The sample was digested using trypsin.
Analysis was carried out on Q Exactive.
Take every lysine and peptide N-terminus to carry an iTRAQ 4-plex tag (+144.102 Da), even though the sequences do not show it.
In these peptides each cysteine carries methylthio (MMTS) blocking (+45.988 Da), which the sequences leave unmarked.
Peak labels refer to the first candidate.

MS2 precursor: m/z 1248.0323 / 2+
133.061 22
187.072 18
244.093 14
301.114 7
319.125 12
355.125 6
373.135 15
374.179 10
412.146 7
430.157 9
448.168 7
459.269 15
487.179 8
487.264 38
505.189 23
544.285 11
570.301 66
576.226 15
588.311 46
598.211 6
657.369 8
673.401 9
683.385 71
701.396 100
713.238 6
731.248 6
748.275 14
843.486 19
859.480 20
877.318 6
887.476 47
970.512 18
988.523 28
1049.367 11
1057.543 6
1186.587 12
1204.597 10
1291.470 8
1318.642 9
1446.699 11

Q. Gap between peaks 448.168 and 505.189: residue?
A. The distance between the peaks is 57.021, which fits the residue mass of glycine (G), 57.021.

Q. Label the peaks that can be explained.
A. 133.061 y1, 187.072 int EG, 244.093 y2-H2O, 301.114 y3-H2O, 319.125 y3, 373.135 int EGDA, 374.179 b2, 430.157 y4-H2O, 448.168 y4, 459.269 a3, 487.179 y5-H2O, 487.264 b3, 505.189 y5, 570.301 b4-H2O, 576.226 y6, 588.311 b4, 673.401 a5, 683.385 b5-H2O, 701.396 b5, 731.248 y8-NH3, 748.275 y8, 859.480 a6, 877.318 y9, 887.476 b6, 970.512 b7-H2O, 988.523 b7, 1049.367 y11, 1057.543 b8-H2O, 1186.587 b9-H2O, 1204.597 b9, 1291.470 y13, 1318.642 b10, 1446.699 b11

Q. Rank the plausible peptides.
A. DNLTLWTSENQGDEGDAGEGEN (confident)